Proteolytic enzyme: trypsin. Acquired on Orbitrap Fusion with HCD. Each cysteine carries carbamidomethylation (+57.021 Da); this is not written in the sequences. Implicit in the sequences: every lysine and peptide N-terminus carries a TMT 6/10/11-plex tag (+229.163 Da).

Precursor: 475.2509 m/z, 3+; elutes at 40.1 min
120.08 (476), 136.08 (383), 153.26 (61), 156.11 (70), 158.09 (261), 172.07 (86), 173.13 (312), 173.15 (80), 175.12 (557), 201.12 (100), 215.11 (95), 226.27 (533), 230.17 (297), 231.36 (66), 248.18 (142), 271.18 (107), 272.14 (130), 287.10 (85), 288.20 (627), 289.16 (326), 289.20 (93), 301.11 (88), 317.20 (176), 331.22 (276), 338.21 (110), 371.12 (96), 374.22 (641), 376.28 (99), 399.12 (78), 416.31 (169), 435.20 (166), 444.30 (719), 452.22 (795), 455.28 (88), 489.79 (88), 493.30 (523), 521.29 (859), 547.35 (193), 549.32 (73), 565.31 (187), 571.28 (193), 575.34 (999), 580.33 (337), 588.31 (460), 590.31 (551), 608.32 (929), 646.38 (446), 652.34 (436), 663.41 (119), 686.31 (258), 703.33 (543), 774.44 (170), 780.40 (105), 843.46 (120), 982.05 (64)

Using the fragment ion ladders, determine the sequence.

The precursor ion (m/z 475.2509, charge 3+) has a neutral mass of 1422.731 Da.

y-ion ladder, read starting at the C-terminus, from H2O plus a proton (19.018):
y1 175.12: +156.10 = R
y2 288.20: +113.08 = L/I
y(n) 588.31: +300.11 = a mass that would fit H + Y, or N + W
y(n) 703.33: +115.02 = D
From: last y ion; to: whole peptide (MH+); difference: 720.41 = a gap that this step does not resolve

b ladder, read from the N-terminal end, beginning with a proton (1.007):
b1 317.20: +316.19 = S with the terminal +229.16
b2 374.22: +57.02 = G
b3 521.29: +147.07 = F
b4 608.32: +87.03 = S

The complement of y 703.33 lies 113.10 from b 608.32: L/I

Partial sequence: SGFSLD<300.11>LR. Leu and Ile weigh the same, so both are written L.

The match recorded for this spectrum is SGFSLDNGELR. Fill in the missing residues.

300.11: NGE, 300.107 by calculation
The whole peptide comes to 1422.731 Da, against 1422.731 measured.

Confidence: 0.99
Peak labels:
175.12: y1
288.20: y2
588.31: y5
703.33: y6
452.22: y8^2+
317.20: b1
374.22: b2
521.29: b3
608.32: b4
158.09: y1-NH3
271.18: y2-NH3
571.28: y5-NH3
686.31: y6-NH3
590.31: b4-H2O
493.30: a3
580.33: a4
172.07: int. NG
173.13: int. SL-CO
201.12: int. SL
287.10: int. DNG
301.11: int. NGE
120.08: imm(F)
230.17: cleaved tag